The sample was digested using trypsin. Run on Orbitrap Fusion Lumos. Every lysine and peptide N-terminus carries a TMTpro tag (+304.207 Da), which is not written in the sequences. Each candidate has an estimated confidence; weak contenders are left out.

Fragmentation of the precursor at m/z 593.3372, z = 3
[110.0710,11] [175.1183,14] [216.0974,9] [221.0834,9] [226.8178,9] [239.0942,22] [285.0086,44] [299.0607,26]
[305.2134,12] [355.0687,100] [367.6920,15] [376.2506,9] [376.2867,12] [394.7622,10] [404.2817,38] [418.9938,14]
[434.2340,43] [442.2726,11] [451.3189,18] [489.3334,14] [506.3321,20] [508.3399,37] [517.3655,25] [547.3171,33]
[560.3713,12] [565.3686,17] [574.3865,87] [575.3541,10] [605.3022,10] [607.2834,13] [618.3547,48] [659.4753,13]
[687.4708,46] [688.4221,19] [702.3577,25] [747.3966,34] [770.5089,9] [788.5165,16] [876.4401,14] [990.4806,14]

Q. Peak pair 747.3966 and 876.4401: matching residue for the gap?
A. A residue mass of 129.0426, that of glutamate (E), matches the observed gap of 129.0435.

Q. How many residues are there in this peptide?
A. It has 14 residues.

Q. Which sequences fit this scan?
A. VIGITNEEAISTAR, 99%

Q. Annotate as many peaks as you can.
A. y1+ 175.12; internal TN 216.10; cleaved tag 305.21; a1+ 376.29; b1+ 404.28; y4+ 434.23; b2+ 517.37; y5+ 547.32; b3+ 574.39; y6+ 618.35; a4+ 659.48; b4+ 687.47; y7+ 747.40; b5-H2O+ 770.51; b5+ 788.52; y8+ 876.44; y9+ 990.48

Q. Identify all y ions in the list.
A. y1, y4, y5, y6, y7, y8 and y9.

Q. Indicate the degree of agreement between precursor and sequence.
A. Calculation gives m/z 593.3375, hence an error of -0.5 ppm.

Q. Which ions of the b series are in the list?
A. b1, b2, b3, b4 and b5.

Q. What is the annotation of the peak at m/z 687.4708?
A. That peak, m/z 687.4708, is b4+: the first 4 residues (VIGI), charge 1+.